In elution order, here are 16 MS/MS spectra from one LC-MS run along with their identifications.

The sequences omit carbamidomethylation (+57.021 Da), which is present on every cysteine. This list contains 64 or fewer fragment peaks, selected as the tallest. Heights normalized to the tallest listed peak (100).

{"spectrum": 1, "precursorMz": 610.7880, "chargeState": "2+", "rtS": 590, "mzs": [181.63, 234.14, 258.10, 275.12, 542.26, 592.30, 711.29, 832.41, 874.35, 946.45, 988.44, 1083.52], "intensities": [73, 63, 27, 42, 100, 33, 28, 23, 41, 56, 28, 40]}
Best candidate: HHDGTYYLSK, high
Labelled peaks:
234.14  y2
275.12  b2
542.26  y9²⁺
711.29  b6
874.35  b7
946.45  y8
1083.52  y9

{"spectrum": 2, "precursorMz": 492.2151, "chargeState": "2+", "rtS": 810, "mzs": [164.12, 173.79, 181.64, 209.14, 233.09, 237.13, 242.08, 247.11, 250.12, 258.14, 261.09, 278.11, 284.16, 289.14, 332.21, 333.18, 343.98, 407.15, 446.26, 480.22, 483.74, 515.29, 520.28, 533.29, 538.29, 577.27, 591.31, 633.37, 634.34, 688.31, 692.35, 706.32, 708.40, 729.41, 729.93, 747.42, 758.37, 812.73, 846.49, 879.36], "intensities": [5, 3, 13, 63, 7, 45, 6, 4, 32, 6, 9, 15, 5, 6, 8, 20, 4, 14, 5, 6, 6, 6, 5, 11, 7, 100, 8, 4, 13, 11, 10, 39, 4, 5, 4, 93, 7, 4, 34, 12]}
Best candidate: NYEPSMSR, fairly high
Labelled peaks:
250.12  a2
261.09  b2-NH3
278.11  b2
289.14  y5²⁺
407.15  b3
480.22  y4
577.27  y5
688.31  y6-H2O
706.32  y6
Probable second peptide in the scan: HVLTSIGEK/2 at m/z 492.28, with b2 237.13, y3 333.18, y5 533.29, b5 538.29, y6 634.34, b7 708.40, y7 747.42, y8 846.49

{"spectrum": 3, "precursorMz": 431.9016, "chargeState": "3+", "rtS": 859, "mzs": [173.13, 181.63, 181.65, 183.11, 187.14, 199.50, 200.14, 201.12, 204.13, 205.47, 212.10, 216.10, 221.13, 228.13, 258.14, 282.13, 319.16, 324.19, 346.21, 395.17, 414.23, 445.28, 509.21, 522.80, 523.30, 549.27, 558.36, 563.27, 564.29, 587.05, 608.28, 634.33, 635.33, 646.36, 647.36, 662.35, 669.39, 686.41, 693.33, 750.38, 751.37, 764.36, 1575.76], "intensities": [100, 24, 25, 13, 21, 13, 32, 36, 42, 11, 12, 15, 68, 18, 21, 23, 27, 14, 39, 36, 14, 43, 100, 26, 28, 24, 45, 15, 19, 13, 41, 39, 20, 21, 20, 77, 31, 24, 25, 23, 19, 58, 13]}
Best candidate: HADANVQLVAQK, high
Labelled peaks:
258.14  y2-NH3
346.21  y3
395.17  b4
445.28  y4
509.21  b5
558.36  y5
608.28  b6
669.39  y6-NH3

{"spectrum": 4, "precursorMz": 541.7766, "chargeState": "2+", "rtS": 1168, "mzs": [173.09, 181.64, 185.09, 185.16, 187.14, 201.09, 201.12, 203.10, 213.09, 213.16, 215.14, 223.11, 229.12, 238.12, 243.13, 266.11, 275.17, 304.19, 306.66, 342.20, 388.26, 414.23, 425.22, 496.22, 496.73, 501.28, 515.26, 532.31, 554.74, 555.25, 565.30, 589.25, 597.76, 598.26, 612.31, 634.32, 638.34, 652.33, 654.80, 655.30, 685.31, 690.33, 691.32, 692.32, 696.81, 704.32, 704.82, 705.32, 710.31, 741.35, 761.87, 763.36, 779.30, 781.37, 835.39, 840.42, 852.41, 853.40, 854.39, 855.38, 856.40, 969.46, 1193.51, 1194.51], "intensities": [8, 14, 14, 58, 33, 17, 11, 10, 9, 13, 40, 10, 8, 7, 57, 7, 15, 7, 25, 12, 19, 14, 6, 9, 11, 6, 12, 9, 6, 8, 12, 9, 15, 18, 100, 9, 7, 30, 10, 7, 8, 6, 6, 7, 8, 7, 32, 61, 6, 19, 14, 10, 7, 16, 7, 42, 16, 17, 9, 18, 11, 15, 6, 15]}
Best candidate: IEVEPPNER, high
Labelled peaks:
215.14  a2
243.13  b2
306.66  y5²⁺
342.20  b3
515.26  y4
612.31  y5
741.35  y6
840.42  y7
969.46  y8

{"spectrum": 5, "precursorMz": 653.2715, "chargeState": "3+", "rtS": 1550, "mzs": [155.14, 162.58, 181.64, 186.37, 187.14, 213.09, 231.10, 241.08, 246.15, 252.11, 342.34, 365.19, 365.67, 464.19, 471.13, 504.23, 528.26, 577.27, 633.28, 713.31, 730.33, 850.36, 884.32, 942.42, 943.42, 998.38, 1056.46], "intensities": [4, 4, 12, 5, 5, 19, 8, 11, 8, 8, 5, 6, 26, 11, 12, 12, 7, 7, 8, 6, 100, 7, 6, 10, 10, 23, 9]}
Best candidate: EEDDYLHNPDPEEEAR, fairly high
Labelled peaks:
213.09  int(PD)
231.10  a2
241.08  b2-H2O
246.15  y2
252.11  int(HN)
365.19  int(LHN)
365.67  y6²⁺
464.19  int(HNPD)
471.13  b4-H2O
504.23  y4
528.26  int(YLHN)
633.28  y5
713.31  y6-NH3
730.33  y6
850.36  y14²⁺
942.42  y8
943.42  y8 isotope
998.38  b8-H2O
1056.46  y9

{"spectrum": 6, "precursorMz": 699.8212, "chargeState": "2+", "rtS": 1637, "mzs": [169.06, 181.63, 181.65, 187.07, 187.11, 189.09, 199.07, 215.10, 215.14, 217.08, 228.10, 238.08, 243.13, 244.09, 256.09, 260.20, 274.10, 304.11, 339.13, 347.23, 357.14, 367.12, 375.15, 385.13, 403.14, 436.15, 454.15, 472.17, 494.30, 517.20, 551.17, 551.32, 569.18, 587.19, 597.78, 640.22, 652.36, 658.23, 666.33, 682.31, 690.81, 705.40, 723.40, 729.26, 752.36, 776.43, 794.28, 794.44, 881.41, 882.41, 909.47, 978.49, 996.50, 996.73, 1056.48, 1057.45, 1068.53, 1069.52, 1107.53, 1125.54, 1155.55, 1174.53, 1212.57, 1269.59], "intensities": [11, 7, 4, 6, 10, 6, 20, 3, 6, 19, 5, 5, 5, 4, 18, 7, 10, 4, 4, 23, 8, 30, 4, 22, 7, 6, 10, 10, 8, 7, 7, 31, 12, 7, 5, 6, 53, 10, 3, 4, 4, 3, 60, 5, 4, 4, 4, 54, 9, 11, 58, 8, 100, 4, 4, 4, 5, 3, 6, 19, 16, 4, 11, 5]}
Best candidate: EGSESDAATGFSIK, high
Labelled peaks:
169.06  b2-H2O
187.07  b2
189.09  int(SE-CO)
199.07  int(SE-H2O)
217.08  int(SE)
256.09  b3-H2O
260.20  y2
274.10  b3
304.11  int(SES)
347.23  y3
375.15  a4
385.13  b4-H2O
403.14  b4
472.17  b5-H2O
494.30  y4
551.32  y5
587.19  b6-H2O
597.78  y12-H2O²⁺
652.36  y6
658.23  b7-H2O
690.81  precursor-H2O²⁺
723.40  y7
729.26  b8-H2O
776.43  y8-H2O
794.44  y8
909.47  y9
978.49  y10-H2O
996.50  y10
1107.53  y11-H2O
1125.54  y11
1212.57  y12
1269.59  y13

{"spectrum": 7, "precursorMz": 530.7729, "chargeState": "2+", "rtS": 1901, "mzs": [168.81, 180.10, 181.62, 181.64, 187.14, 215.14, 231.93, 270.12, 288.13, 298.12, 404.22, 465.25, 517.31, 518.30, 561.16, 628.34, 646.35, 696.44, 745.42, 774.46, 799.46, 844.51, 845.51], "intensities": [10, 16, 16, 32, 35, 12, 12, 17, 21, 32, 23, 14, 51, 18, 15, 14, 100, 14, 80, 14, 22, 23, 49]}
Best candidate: EWVELQTR, high
Labelled peaks:
288.13  a2
298.12  b2-H2O
404.22  y3
517.31  y4
628.34  y5-H2O
646.35  y5
745.42  y6

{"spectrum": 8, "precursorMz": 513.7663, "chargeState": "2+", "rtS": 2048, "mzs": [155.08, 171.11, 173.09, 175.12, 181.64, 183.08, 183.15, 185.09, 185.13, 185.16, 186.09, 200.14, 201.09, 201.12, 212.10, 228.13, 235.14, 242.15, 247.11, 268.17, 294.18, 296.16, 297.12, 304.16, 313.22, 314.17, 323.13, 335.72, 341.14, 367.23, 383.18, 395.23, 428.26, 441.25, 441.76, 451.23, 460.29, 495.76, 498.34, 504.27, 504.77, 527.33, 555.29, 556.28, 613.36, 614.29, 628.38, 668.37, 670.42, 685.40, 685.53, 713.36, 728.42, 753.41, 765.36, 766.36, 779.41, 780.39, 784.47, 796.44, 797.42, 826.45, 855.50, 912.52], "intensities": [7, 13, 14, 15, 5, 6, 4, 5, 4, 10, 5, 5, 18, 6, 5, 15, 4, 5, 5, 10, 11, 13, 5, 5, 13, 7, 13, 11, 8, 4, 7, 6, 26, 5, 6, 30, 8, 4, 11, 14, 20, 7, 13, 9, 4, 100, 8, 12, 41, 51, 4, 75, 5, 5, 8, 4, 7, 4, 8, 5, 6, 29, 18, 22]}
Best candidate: EAIVYFER, high
Labelled peaks:
173.09  a2
175.12  y1
183.08  b2-H2O
185.13  int(AI)
201.09  b2
296.16  b3-H2O
304.16  y2
314.17  b3
395.23  b4-H2O
451.23  y3
614.29  y4
713.36  y5
826.45  y6

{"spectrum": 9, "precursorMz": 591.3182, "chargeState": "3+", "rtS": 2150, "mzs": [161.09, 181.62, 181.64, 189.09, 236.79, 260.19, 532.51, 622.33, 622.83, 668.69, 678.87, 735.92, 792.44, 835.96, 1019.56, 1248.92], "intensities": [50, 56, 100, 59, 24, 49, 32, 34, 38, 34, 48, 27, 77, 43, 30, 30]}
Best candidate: TSNIISHETVTSLELK, fairly high
Labelled peaks:
161.09  a2
189.09  b2
260.19  y2
622.33  y11²⁺
622.83  y11²⁺ isotope
678.87  y12²⁺
792.44  y14²⁺
835.96  y15²⁺
1019.56  y9

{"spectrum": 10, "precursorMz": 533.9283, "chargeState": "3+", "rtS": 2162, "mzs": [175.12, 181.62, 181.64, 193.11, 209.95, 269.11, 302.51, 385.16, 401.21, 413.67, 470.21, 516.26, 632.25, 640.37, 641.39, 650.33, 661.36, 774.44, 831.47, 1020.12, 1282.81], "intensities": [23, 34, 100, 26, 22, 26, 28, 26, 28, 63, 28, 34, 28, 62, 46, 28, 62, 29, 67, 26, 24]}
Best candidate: HMFSEHGLFIPER, high
Labelled peaks:
175.12  y1
269.11  b2
385.16  b6²⁺
401.21  y3
413.67  b7²⁺
470.21  b8²⁺
632.25  b5
661.36  y5
774.44  y6
831.47  y7

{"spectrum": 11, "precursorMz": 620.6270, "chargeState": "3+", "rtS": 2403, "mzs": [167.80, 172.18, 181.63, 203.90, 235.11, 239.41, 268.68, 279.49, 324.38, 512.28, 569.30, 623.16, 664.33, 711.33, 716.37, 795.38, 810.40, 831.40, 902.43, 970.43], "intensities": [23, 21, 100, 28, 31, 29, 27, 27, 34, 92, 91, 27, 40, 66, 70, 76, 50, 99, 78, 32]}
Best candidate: LAHDLNMYADFGPGPNK, fairly high
Labelled peaks:
235.11  int(YA)
512.28  y5
569.30  y6
664.33  b6
716.37  y7
795.38  b7
831.40  y8
902.43  y9

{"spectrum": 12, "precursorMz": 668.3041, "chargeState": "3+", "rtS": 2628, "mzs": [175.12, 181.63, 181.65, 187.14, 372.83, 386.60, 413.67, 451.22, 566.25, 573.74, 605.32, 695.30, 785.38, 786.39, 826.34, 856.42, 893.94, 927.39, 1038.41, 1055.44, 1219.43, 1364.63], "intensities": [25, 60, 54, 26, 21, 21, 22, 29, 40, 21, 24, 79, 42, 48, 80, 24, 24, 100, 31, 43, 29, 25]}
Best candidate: KLNDWQYQTMEDFER, high
Labelled peaks:
175.12  y1
413.67  y6²⁺
451.22  y3
566.25  y4
695.30  y5
785.38  b6
826.34  y6
927.39  y7
1038.41  y8-NH3
1055.44  y8

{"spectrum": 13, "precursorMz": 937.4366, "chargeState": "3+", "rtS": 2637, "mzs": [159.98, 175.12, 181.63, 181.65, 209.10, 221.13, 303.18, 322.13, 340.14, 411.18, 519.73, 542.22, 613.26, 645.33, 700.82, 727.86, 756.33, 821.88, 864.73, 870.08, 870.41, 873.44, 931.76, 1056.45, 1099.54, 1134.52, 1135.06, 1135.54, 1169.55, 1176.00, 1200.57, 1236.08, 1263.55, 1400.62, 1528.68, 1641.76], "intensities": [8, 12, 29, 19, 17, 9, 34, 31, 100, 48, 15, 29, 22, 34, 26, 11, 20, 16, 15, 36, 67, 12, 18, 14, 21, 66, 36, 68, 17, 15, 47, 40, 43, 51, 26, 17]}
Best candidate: AMHAMANDLTIIQHETCLDNVEQR, high
Labelled peaks:
175.12  y1
209.10  int(HA)
303.18  y2
322.13  b3-H2O
340.14  b3
411.18  b4
519.73  b10-H2O²⁺
542.22  b5
613.26  b6
645.33  y5
700.82  y11²⁺
756.33  y12-NH3²⁺
870.08  y22³⁺
870.41  y22³⁺ isotope
873.44  y7
931.76  precursor-NH3³⁺
1056.45  b10
1099.54  y18²⁺
1134.52  y9
1135.06  y19²⁺
1169.55  b11
1200.57  y20²⁺
1236.08  y21²⁺
1263.55  y10
1400.62  y11
1528.68  y12
1641.76  y13

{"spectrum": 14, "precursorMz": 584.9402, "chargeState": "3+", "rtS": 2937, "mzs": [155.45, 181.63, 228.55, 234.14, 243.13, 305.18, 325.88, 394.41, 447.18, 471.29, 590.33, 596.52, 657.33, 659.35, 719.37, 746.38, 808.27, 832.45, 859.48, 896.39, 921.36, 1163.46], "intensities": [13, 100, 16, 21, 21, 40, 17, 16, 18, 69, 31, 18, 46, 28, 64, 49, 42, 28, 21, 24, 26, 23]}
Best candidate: YMHESCLLEWVASK, fairly high
Labelled peaks:
234.14  y2
305.18  y3
590.33  y5
719.37  y6
808.27  b6
832.45  y7
921.36  b7

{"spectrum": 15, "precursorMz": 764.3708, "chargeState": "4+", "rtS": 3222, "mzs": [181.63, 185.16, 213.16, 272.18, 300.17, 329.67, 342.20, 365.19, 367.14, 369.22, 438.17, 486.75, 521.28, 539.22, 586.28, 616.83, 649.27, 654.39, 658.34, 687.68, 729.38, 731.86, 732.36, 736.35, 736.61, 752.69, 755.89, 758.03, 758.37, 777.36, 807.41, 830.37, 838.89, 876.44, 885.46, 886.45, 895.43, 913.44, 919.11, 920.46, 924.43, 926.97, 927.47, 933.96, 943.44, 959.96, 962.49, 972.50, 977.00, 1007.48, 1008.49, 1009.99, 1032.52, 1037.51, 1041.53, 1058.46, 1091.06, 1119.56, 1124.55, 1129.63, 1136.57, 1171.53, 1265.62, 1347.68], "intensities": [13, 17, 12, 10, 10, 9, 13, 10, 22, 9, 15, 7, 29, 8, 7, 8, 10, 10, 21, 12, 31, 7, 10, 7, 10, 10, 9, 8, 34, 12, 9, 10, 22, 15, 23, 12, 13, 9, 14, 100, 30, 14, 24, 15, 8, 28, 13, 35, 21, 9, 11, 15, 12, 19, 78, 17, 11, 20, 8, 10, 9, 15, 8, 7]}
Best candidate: IWEHLQPHFTTNDGLEVIFKDEEEK, fairly high
Labelled peaks:
272.18  a2
300.17  b2
342.20  int(LEV)
649.27  y5
777.36  y6
807.41  b6
838.89  b14²⁺
886.45  b7-H2O
895.43  b15²⁺
919.11  y23³⁺
924.43  y7
933.96  y16²⁺
959.96  b16²⁺
1007.48  y17²⁺
1037.51  y8
1041.53  b8
1119.56  y9-NH3
1124.55  y19²⁺
1136.57  y9
1265.62  y10
Probable second peptide in the scan: DNHATYQLDLFSGVAHGFAAR/3 at m/z 764.04, with b3 367.14, b4 438.17, y5 521.28, b5 539.22, y6 658.34, y7 729.38, y9 885.46, y10 972.50, b10 1171.53, y13 1347.68

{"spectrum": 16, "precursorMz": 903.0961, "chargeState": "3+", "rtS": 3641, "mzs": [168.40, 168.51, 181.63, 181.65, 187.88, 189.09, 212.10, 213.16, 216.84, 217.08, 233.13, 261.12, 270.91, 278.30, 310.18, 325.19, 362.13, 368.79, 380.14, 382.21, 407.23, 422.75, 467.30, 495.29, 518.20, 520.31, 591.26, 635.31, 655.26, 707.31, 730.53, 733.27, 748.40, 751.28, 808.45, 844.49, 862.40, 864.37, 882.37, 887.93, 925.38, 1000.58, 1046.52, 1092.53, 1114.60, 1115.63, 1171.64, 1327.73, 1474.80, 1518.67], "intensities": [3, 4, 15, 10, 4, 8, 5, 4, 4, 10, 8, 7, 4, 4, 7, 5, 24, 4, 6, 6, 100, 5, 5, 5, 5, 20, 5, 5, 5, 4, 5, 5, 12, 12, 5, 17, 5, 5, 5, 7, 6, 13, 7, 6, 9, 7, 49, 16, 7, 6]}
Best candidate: DTYSSGSALGM[Oxidation]M[Oxidation]FGVGNVGPNLLPYK, fairly high
Labelled peaks:
189.09  a2
212.10  int(PN)
217.08  b2
233.13  int(PY-CO)
261.12  int(PY)
310.18  y2
325.19  int(PNL)
362.13  b3-H2O
380.14  b3
382.21  int(GPNL)
407.23  y3
422.75  y7²⁺
520.31  y4
751.28  b8-H2O
844.49  y7
864.37  b9-H2O
882.37  b9
1000.58  y9
1171.64  y11
1327.73  y13
1474.80  y14

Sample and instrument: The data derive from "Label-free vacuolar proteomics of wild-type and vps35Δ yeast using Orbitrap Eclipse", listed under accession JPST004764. The sample was taken from Saccharomyces cerevisiae. Experimental condition: strain: BY4741; material: isolated vacuoles; genotype: vps35 deletion; time: stationary phase. The digesting enzyme was trypsin. Instrument used: Orbitrap Eclipse. Fragmentation used: HCD.